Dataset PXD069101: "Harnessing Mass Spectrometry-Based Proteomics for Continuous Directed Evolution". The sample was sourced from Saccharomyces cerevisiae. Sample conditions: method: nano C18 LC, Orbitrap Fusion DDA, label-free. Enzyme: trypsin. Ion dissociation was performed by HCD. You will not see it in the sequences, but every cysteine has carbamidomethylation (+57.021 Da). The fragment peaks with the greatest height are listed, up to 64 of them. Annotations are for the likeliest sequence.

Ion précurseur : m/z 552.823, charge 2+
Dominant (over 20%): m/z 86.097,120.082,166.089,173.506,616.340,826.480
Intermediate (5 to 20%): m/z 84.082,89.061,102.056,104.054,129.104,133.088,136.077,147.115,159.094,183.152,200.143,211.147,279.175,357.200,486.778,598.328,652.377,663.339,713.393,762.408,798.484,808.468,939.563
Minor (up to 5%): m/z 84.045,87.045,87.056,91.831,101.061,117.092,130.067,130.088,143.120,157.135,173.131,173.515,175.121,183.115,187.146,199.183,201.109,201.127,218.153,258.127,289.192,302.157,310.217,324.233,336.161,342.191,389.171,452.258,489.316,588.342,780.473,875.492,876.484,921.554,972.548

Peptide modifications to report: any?
No, none to report.

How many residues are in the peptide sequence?
Residue count: 10.

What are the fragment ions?
y1 +F 166.089, y2 +I 279.175, y4 +PI 489.316, b2 +KA 200.143, b6 616.340, b7 +P 713.393, b7²⁺ 357.200, b8 +I 826.480, b9 +I 939.563, b2-NH3 183.115, b6-H2O 598.328, b8-H2O 808.468, b9-H2O 921.554, a6 588.342, a8 798.484, internal SI-CO 173.131, internal IP-CO 183.152, internal SI 201.127, internal IP 211.147, internal IPI 324.233, Imm-K-NH3 84.082, Imm-L/I 86.097, Imm-F 120.082

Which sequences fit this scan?
KATDSIPIIF, 99%

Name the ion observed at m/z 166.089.
It is y1 at m/z 166.089: the last residue (F), charge 1+.

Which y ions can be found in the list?
y1, y2 and y4.

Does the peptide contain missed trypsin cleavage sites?
missed=1; after K1.